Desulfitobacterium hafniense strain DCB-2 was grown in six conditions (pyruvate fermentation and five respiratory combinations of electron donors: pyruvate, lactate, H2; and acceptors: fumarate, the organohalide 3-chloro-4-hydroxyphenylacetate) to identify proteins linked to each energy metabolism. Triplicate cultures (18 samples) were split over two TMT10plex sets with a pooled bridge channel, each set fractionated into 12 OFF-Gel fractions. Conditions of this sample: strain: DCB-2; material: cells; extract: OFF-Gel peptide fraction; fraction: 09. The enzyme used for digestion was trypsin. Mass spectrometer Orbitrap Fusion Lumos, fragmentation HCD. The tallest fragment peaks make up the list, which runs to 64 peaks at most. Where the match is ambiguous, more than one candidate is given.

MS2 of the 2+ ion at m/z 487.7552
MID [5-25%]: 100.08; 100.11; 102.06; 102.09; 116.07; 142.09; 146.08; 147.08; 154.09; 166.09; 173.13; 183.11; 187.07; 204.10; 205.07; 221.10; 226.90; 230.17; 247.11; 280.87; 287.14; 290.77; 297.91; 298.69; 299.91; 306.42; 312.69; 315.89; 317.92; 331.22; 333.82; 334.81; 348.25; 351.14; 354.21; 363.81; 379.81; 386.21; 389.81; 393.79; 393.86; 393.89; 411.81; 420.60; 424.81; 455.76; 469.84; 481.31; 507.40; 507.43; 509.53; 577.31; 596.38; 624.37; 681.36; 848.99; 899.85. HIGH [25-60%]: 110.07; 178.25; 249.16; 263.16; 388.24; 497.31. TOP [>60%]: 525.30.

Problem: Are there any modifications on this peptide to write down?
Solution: Yes; a TMT 6/10/11-plex tag on the N-terminus and oxidation on M5.

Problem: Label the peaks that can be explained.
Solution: imm. H at 110.07 | y(1) at 147.08 | y(2)-NH3 at 187.07 | y(2) at 204.10 | cleaved tag at 230.17 | y(3)-CH4SO at 287.14 | b(4)²⁺ at 312.69 | b(1) at 331.22 | y(3) at 351.14 | b(5)²⁺ at 386.21 | b(2) at 388.24 | p-CH4SO²⁺ at 455.76 | a(3) at 497.31 | b(3) at 525.30 | a(4) at 596.38 | b(4) at 624.37

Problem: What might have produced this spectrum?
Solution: [TMT6plex]-TGHVM[Oxidation]GQ 0.99

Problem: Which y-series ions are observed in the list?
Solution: y1, y2 and y3.

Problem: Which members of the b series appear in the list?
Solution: b1, b2, b3, b4 and b5.

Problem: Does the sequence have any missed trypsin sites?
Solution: Zero missed sites.

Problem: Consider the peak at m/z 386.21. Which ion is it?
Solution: The signal at m/z 386.21 corresponds to b(5)²⁺, namely the first 5 residues (TGHVM), charge 2+.